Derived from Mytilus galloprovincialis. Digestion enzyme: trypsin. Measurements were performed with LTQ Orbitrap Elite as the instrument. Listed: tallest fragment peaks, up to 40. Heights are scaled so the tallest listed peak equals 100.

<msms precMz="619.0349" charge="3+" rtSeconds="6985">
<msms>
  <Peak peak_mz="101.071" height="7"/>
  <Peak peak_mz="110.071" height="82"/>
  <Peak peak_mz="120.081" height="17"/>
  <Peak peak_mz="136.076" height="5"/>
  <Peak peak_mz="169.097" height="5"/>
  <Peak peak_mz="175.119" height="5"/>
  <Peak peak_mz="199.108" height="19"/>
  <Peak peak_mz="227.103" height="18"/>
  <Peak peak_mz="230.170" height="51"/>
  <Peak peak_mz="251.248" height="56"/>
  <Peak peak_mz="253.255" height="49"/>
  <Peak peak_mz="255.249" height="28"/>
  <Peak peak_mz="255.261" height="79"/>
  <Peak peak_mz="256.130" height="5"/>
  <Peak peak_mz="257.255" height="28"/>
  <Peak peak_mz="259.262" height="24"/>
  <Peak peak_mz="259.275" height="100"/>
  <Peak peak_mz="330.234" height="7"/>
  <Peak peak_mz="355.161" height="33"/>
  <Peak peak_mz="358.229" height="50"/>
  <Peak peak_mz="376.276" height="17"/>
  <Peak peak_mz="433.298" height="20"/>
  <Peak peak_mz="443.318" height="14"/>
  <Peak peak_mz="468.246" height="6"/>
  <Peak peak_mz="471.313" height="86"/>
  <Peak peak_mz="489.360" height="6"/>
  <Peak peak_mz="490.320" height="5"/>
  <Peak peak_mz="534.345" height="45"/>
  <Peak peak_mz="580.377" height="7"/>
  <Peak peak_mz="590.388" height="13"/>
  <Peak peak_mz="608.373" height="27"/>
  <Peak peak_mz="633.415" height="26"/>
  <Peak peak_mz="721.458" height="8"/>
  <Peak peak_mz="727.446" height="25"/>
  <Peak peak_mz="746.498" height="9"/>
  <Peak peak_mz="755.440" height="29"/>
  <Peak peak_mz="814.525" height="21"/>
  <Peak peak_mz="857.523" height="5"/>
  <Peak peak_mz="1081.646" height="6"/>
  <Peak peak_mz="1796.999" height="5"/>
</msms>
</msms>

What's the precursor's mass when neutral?
1854.083 Da, i.e. (m/z − 1.00728) × 3.

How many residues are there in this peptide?
It has 12 residues.

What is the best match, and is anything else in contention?
[TMT6plex]-QLFHPEQLVTGK[TMT6plex]
Match confidence: very likely, 95%

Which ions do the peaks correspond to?
471.313 -> b(2) | 110.071 -> imm(H) | 230.170 -> tag ion | 358.229 -> b(1) | 534.345 -> y(3) | 355.161 -> internal-PEQ | 755.440 -> b(4) | 633.415 -> y(4) | 727.446 -> a(4) | 433.298 -> y(2) | 199.108 -> internal-PE-CO | 227.103 -> internal-PE | 376.276 -> y(1) | 120.081 -> imm(F) | 443.318 -> a(2) | 590.388 -> a(3) | 746.498 -> y(5) | 330.234 -> a(1) | 101.071 -> imm(Q) | 468.246 -> internal-PEQL | 857.523 -> y(6)-NH3

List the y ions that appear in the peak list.
y1, y2, y3, y4 and y5.

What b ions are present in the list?
b1, b2 and b4.